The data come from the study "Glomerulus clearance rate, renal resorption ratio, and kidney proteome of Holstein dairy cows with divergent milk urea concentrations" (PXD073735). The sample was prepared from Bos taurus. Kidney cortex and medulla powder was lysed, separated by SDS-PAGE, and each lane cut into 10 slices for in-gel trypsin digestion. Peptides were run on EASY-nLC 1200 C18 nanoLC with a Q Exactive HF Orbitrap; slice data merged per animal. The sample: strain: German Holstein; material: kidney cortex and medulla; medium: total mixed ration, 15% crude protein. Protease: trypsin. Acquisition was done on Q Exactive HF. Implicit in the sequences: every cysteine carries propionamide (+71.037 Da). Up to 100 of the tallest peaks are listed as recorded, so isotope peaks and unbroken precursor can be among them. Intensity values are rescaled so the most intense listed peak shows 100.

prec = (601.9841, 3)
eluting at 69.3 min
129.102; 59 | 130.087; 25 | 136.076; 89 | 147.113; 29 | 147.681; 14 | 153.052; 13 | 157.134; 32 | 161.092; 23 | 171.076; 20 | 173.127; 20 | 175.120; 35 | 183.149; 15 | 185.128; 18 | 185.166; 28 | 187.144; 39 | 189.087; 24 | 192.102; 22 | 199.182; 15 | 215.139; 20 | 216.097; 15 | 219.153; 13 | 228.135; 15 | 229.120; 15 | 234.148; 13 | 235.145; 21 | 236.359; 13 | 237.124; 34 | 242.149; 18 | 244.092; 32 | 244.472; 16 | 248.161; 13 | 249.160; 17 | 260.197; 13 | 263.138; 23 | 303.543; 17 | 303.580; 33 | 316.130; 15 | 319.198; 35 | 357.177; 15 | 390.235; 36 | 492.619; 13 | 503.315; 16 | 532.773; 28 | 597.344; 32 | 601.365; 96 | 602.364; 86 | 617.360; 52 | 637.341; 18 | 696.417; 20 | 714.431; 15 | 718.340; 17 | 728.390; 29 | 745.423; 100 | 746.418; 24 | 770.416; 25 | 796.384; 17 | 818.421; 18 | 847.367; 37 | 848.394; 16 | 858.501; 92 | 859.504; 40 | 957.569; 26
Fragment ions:
mz,ion
129.102,y(1)-18
130.087,y(1)-17
147.113,y(1)
161.092,a(2)
171.076,b(2)-18
189.087,b(2)
248.161,y(2)
319.198,y(3)
357.177,LNE internal
390.235,y(4)
503.315,y(5)
617.360,y(6)
718.340,b(7)
728.390,y(7)-17
745.423,y(7)
847.367,b(8)
858.501,y(8)
859.504,y(8) M+1
957.569,y(9)
Suggested sequence: STQSSLNEVIQNLAATK, 0.99
Elemental formula: C75H130N22O29
Monoisotopic mass: 1802.9374 Da
Intensity explained: 39%
Bond coverage: 11 of 16
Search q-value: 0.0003
Precursor neutral mass: 1802.930 Da
Order not shown by the fragments: S1-T2, Q3-N7